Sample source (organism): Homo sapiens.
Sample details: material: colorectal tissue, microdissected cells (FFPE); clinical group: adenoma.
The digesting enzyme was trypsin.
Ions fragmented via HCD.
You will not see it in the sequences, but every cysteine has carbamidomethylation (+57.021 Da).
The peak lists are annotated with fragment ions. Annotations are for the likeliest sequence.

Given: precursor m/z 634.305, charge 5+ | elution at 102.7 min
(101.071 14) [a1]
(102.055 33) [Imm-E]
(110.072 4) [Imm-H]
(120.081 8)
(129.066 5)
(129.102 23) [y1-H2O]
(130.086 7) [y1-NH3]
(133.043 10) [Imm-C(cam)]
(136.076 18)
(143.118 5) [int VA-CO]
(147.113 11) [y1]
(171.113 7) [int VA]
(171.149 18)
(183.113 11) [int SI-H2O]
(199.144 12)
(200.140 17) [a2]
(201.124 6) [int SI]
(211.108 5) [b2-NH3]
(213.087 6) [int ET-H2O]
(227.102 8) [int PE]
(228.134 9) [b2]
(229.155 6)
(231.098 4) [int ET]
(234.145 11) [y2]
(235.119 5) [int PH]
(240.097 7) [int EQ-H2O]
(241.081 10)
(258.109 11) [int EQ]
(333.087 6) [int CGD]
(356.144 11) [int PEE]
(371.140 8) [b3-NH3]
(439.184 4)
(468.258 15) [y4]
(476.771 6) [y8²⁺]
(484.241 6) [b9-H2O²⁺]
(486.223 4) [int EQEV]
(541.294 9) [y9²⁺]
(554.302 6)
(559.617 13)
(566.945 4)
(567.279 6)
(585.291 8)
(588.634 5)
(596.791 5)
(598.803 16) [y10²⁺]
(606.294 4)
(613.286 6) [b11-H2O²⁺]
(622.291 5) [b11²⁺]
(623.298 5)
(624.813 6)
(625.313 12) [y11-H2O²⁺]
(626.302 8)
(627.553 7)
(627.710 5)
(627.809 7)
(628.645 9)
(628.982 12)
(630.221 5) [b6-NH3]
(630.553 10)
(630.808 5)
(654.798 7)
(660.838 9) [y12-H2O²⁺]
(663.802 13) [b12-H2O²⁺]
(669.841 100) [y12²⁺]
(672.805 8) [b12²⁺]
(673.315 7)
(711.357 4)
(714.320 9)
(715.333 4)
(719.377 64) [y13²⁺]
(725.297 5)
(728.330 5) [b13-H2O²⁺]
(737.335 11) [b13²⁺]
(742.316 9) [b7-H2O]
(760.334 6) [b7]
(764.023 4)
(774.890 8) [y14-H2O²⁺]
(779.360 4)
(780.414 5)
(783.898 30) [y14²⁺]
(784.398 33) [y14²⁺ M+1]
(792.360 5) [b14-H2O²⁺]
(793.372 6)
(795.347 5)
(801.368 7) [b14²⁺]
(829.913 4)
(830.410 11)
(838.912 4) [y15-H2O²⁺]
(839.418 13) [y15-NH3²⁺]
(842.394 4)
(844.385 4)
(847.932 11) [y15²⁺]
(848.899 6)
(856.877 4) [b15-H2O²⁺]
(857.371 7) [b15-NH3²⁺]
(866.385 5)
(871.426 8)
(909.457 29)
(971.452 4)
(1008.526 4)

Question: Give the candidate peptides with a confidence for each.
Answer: {"QVCGDSIKPEETEQEVAADETRNLPHSK": "99%"}

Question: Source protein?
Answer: Target of EGR1 protein 1 (TOE1, Q96GM8), residues 369 to 396.